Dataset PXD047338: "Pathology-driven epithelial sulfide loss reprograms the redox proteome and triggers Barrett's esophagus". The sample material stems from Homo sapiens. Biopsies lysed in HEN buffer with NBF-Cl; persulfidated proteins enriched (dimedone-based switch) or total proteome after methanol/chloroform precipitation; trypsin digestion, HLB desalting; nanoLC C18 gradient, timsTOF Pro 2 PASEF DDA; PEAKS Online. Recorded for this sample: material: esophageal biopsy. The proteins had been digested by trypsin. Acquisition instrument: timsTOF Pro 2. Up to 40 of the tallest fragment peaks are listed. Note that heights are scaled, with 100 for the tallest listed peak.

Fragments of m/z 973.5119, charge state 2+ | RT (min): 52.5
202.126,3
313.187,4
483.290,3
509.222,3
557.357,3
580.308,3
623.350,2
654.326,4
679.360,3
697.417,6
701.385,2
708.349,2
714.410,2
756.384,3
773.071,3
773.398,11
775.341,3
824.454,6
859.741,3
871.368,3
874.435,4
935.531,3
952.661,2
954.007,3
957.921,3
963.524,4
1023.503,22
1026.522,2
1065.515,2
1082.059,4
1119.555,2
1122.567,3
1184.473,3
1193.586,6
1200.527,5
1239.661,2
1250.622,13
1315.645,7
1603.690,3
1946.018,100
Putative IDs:
1. VVNVANVGAVPSGQDNIHR | 90%
Modifications: none | Calculated mass: 1945.0130 Da | Error: -1.9 ppm | Backbone bonds with an ion: 8 of 18 | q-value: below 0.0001 | Source protein: AP-3 complex subunit beta-1 (AP3B1, O00203) | Taxon: Homo sapiens
Matched peaks:
* 313.187 = b(3)
* 483.290 = b(5)
* 580.308 = b(6)-NH3
* 654.326 = y(5)
* 824.454 = b(9)
* 874.435 = y(17)++
* 1023.503 = y(9)
* 1122.567 = y(10)
* 1193.586 = y(11)
* 1250.622 = y(12)
* 1946.018 = parent